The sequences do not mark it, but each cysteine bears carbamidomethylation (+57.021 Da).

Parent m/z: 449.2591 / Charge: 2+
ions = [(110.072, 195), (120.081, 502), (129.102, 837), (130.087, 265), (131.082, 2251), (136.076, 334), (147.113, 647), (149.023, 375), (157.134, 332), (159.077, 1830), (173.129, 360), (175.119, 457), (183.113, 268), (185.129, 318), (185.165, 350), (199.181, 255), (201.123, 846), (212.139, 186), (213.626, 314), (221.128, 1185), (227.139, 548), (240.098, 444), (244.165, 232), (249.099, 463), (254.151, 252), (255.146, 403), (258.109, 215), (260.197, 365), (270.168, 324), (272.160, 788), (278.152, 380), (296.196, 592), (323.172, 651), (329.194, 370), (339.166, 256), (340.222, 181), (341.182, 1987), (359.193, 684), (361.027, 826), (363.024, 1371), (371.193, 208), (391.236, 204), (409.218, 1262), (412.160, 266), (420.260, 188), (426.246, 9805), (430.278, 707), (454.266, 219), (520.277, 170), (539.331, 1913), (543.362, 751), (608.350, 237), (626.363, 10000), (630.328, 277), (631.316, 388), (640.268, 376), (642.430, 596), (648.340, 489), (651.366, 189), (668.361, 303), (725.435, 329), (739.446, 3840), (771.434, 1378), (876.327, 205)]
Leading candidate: SAISLPGPR
Reliability: confident, 99%
Modified residues: none; Backbone bonds with an ion: 6 of 8; Taxon: Homo sapiens
Interpreted peaks:
131.082,a2
157.134,int(AI-CO)
159.077,b2
173.129,int(IS-CO)
175.119,y1
183.113,int(IS-H2O)
185.129,int(AI)
201.123,int(IS)
213.626,y4(2+)
244.165,a3
254.151,b3-H2O
255.146,y2-NH3
270.168,y5(2+)
272.160,b3
329.194,y3
341.182,b4-H2O
359.193,b4
409.218,y4-NH3
426.246,y4
454.266,b5-H2O
539.331,y5
739.446,y7

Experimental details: organism=Homo sapiens. How were the ions fragmented? By HCD.